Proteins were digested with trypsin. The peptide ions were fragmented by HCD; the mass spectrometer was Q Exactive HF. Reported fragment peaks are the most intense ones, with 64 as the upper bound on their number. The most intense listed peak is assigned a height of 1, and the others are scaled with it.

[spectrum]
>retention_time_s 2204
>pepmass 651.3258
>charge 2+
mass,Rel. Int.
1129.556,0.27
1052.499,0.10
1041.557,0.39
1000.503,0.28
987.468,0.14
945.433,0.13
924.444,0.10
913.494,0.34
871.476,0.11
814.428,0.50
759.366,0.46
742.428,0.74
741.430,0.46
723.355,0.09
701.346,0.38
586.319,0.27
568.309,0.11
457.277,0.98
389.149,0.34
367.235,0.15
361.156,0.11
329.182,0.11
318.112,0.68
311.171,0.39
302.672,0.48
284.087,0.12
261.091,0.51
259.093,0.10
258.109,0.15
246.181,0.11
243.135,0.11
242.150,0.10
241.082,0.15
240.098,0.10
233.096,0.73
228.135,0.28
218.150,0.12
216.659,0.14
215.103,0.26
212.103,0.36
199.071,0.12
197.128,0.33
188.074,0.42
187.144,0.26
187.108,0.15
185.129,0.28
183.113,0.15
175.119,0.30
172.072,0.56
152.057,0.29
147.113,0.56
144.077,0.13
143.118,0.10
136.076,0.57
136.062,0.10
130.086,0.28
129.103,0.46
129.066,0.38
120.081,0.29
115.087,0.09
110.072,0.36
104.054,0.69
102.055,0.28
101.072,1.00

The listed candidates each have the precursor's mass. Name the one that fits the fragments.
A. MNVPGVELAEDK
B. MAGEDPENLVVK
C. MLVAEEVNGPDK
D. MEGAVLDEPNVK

The answer is MEGAVLDEPNVK, option D. Count the b and y ions that match: 1 for A, 4 for B, 1 for C and 11 for D.

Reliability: confident
Labelled peaks: y4 = 457.277, a2 = 233.096, M immonium = 104.054, b3 = 318.112, y1 = 147.113, b2 = 261.091, y7 = 814.428, y1-H2O = 129.103, y10 = 1041.557, int(PNV) = 311.171, y6 = 701.346, b4 = 389.149, y8 = 913.494, int(GAV) = 228.135, y1-NH3 = 130.086, E immonium = 102.055, y5 = 586.319, int(EGA) = 258.109, y2 = 246.181, y5-H2O = 568.309, a4 = 361.156, int(EGA-H2O) = 240.098